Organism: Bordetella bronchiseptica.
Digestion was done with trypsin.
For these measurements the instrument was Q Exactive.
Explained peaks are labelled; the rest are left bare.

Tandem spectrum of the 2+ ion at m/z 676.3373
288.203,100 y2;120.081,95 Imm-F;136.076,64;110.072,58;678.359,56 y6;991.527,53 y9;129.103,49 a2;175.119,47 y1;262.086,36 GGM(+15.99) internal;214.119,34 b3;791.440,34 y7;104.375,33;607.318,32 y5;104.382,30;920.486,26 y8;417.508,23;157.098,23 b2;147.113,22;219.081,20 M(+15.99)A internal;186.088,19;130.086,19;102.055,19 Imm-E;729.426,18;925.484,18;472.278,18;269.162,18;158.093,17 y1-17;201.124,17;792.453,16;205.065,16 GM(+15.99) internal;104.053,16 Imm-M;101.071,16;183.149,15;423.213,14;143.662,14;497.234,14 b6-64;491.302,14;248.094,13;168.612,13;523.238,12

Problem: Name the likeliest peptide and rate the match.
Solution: VGGM(+15.99)AELAGFDLR
Confidence: 99%
Lower-ranked matches: none

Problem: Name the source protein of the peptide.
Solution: D-amino acid dehydrogenase (dadA, Q7WI07), residues 311 to 323.

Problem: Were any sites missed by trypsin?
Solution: Count: 0.

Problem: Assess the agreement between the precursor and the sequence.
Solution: Computed m/z 676.3374, giving -0.1 ppm error.